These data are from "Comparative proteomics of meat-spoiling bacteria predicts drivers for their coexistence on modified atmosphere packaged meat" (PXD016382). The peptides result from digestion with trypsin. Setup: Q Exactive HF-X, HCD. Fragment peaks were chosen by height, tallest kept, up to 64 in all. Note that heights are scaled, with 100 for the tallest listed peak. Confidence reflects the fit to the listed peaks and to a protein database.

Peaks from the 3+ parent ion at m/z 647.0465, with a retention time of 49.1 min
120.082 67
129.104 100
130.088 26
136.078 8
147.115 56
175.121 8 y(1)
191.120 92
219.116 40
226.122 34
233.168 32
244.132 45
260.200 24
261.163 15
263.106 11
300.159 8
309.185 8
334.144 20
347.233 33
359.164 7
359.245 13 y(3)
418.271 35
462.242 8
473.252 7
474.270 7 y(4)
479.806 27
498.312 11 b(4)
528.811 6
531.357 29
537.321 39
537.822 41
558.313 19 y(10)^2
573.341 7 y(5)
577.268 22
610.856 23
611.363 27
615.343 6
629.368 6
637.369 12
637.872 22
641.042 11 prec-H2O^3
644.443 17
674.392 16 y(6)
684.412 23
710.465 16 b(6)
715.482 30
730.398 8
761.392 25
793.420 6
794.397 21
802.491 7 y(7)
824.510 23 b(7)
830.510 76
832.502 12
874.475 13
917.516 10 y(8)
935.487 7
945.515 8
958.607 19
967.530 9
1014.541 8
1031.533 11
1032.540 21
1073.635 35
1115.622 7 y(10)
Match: RLIDIVNPTDKTVDALR - 0.90
Theoretical neutral mass: 1938.0898 Da; Backbone bonds with an ion: 10 of 16; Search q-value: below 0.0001; Stretches of unproven order: R1-D4, I5-V6, P8-T9, A15-L16
Probable second peptide in the scan: AFDKDAIIASLK, 2+, precursor 646.37. Ions: y(1) 147.115, b(2) 219.116, y(2) 260.200, b(3) 334.144, y(3) 347.233, y(4) 418.271, b(4) 462.242, y(5) 531.357, b(5) 577.268, y(6) 644.443, y(7) 715.482, b(7) 761.392, y(8) 830.510, b(8) 874.475, b(9) 945.515, y(9) 958.607, y(10) 1073.635